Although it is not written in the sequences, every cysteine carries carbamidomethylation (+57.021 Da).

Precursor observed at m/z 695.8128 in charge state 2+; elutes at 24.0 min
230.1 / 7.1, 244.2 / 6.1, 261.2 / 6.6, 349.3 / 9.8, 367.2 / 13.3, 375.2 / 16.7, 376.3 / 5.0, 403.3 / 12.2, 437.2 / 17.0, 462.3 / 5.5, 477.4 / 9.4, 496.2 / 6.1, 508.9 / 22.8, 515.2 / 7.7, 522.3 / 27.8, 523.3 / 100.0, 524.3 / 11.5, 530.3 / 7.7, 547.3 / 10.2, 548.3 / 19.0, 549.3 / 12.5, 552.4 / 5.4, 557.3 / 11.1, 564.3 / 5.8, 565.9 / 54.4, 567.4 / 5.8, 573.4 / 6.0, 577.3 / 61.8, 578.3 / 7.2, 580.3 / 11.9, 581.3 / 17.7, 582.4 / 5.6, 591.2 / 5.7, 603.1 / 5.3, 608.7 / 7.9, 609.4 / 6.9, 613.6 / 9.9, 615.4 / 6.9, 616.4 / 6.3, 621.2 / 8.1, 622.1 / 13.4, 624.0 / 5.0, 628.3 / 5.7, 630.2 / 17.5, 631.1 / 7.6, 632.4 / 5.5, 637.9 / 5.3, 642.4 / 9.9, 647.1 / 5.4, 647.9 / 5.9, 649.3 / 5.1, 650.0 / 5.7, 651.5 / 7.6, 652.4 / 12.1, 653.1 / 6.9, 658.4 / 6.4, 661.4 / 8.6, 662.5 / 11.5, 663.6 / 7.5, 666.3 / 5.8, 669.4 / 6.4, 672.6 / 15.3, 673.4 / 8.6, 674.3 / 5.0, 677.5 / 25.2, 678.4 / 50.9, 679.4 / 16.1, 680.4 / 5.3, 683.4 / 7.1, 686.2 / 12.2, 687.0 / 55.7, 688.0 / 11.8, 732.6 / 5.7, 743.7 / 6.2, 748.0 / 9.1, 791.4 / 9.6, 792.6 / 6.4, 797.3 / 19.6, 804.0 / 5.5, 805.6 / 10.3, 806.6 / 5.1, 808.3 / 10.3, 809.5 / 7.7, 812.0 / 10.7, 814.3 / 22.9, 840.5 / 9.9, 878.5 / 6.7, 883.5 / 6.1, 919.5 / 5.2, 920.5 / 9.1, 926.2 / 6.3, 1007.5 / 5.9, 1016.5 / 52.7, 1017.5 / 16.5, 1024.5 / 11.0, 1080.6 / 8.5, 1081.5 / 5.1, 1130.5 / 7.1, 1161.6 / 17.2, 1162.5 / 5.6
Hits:
1) MENPNNNPIHPN [0.99]
Modifications: none
Theoretical neutral mass: 1389.6095 Da
Explained intensity: 38%
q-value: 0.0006
Source protein: Aminopeptidase N (ANPEP, P15144)
Organism: Homo sapiens
Neutral mass: 1389.611 Da
Order not fixed by the main ion series: M1-E2, P8-I9, P11-N12
Peak identities: 230.1 y2, 367.2 y3, 577.3 y5, 805.6 y7, 403.3 y7++, 919.5 y8, 1016.5 y9, 508.9 y9++, 1130.5 y10, 565.9 y10++, 261.2 b2, 375.2 b3, 814.3 b7, 1024.5 b9, 1161.6 b10, 581.3 b10++, 349.3 y3-H2O, 462.3 y4-H2O, 683.4 b6-NH3, 797.3 b7-NH3, 1007.5 b9-NH3, 687.0 parent-H2O++, 376.3 b3 13C, 578.3 y5 13C, 806.6 y7 13C, 1017.5 y9 13C, 1162.5 b10 13C

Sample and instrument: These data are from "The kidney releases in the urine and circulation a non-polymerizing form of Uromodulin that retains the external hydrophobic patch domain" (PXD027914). The sample under study is from Homo sapiens. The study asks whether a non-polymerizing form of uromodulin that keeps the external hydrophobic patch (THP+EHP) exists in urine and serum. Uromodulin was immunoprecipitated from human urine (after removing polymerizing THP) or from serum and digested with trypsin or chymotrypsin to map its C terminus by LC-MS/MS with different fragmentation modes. Conditions of this sample: method: Orbitrap Fusion Lumos, chymotrypsin digest, CID. Digest: chymotrypsin. For these spectra the fragmentation method was CID. Fragment m/z values are accurate only to about 0.5.